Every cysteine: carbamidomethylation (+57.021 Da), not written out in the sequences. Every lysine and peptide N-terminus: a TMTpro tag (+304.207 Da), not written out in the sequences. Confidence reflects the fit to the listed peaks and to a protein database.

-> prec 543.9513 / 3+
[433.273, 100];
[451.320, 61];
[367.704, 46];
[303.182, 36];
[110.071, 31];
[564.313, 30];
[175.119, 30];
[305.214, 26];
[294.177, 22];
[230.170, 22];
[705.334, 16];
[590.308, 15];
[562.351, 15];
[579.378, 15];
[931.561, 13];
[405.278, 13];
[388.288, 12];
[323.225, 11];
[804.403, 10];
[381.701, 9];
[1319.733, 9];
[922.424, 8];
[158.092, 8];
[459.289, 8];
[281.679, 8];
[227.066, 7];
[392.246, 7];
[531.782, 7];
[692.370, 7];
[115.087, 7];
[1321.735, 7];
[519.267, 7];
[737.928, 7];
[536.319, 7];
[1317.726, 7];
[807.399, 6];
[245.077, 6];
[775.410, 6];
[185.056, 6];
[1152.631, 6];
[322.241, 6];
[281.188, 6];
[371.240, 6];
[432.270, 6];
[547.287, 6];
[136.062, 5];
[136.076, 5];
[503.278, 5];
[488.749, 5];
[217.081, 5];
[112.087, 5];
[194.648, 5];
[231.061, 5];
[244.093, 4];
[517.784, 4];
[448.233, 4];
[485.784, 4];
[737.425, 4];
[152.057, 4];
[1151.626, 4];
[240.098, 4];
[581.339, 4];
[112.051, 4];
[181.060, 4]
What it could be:
#1 QMQDDEQK, 99%
Modifications: only the fixed ones
Formula: C55[13C]14H114N14[15N]4O24S
Theoretical neutral mass: 1628.8325 Da
Share of listed intensity explained: 38%
Cleavages seen: 7 of 7
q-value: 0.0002
Protein: Paralemmin-1 (PALM, O75781)
Organism: Homo sapiens
Observed mass: 1628.832 Da
Residues whose order the peaks leave open: none
Explained peaks:
[433.273, 100] (b1);
[451.320, 61] (y1);
[367.704, 46] (?);
[303.182, 36] (?);
[110.071, 31] (?);
[564.313, 30] (b2);
[175.119, 30] (?);
[305.214, 26] (whole tag);
[294.177, 22] (?);
[230.170, 22] (?);
[705.334, 16] (?);
[590.308, 15] (?);
[562.351, 15] (y2-NH3);
[579.378, 15] (y2);
[931.561, 13] (?);
[405.278, 13] (a1);
[388.288, 12] (?);
[323.225, 11] (?);
[804.403, 10] (?);
[381.701, 9] (?);
[1319.733, 9] (?);
[922.424, 8] (b5);
[158.092, 8] (?);
[459.289, 8] (?);
[281.679, 8] (y2-NH3²⁺);
[227.066, 7] (?);
[392.246, 7] (?);
[531.782, 7] (?);
[692.370, 7] (b3);
[115.087, 7] (?);
[1321.735, 7] (?);
[519.267, 7] (?);
[737.928, 7] (?);
[536.319, 7] (a2);
[1317.726, 7] (?);
[807.399, 6] (b4);
[245.077, 6] (?);
[775.410, 6] (?);
[185.056, 6] (?);
[1152.631, 6] (?);
[322.241, 6] (?);
[281.188, 6] (?);
[371.240, 6] (?);
[432.270, 6] (?);
[547.287, 6] (b2-NH3);
[136.062, 5] (?);
[136.076, 5] (?);
[503.278, 5] (?);
[488.749, 5] (?);
[217.081, 5] (?);
[112.087, 5] (?);
[194.648, 5] (?);
[231.061, 5] (?);
[244.093, 4] (?);
[517.784, 4] (?);
[448.233, 4] (?);
[485.784, 4] (?);
[737.425, 4] (?);
[152.057, 4] (?);
[1151.626, 4] (?);
[240.098, 4] (?);
[581.339, 4] (?);
[112.051, 4] (?);
[181.060, 4] (?)

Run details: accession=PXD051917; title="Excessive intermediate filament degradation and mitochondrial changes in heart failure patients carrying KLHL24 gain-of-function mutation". Species sampled: Homo sapiens. The proteins had been digested by trypsin. The mass spectrometer used was Orbitrap Exploris 480, with HCD as the fragmentation method.